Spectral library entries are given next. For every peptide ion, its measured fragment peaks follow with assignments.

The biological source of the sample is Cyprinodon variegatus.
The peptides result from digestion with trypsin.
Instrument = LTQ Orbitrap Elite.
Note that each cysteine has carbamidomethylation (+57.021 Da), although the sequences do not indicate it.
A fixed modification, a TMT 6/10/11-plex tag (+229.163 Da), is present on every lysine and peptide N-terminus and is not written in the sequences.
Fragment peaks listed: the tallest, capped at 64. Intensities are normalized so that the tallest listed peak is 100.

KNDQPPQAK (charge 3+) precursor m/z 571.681
173.150/5
186.153/5
226.120/3
230.170/33 (cleaved tag)
251.248/48
253.242/47
255.248/90
255.261/33
257.255/32
257.268/23
261.269/18
282.021/2
294.217/3 (b1^2+)
323.171/3 (QPP internal)
328.202/2 (y4-17^2+)
336.716/9 (y4^2+)
372.759/9
376.275/7 (y1)
391.918/3
408.251/5
429.089/24
444.290/14
444.605/3
445.624/12
445.799/85
447.313/14 (y2)
450.788/3
467.296/3
488.953/3
518.812/3
557.765/2
558.346/3 (y3-17)
562.035/3
575.369/6 (y3)
589.396/3
637.384/2
661.381/11
671.913/2
672.425/24 (y4)
680.876/3
698.433/3
769.472/16 (y5)
778.053/3
779.454/4
816.499/100 (b3)
880.508/7 (y6-17)
888.503/4
911.814/3
916.559/22 (a4)
944.558/17 (b4)
947.537/3
977.127/3
986.522/4
1060.348/3
1082.218/3
1117.633/3
1293.906/4
1349.636/3
1351.021/5
1387.137/4
1388.802/3
1402.791/4
1547.311/4
1604.801/4
Assignment confidence: 0.99

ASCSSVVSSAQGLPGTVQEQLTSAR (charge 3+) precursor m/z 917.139
155.081/5 (PG internal)
175.119/7 (y1)
186.088/7 (QG internal)
230.170/10 (cleaved tag)
238.119/8 (PGT-18 internal)
240.098/3
251.247/10
253.242/8
255.249/11
255.261/4
256.129/13 (PGT internal)
257.254/3
257.268/4
301.207/6 (b1)
352.666/6
355.198/3 (PGTV internal)
411.204/3
429.089/13
434.237/4 (y4)
455.261/3
483.256/3 (PGTVQ internal)
499.251/3 (QEQL internal)
548.269/5 (b3)
635.301/5 (b4)
675.378/10 (y6)
686.313/11
694.341/10 (a5)
704.325/16 (b5-18)
722.335/38 (b5)
731.447/3
740.352/5
786.410/3 (y7-18)
793.408/18 (a6)
803.390/15 (b6-18)
804.415/4 (y7)
821.401/43 (b6)
853.437/3
920.470/23 (b7)
932.476/9 (y8)
989.488/4 (b8-18)
1007.503/8 (b8)
1031.544/3 (y9)
1031.628/3
1077.528/3
1094.531/3 (b9)
1165.559/5 (b10)
1182.590/4
1189.605/11 (y11)
1242.652/3
1268.649/11 (y12-18)
1286.669/100 (y12)
1288.666/6
1293.623/8 (b11)
1350.633/4 (b12)
1351.653/4
1456.765/12 (y14)
1463.731/15 (b13)
1590.570/3
1677.929/3
1827.217/3
1879.485/3
1893.759/3
1966.583/3
1988.448/3
Assignment confidence: 0.99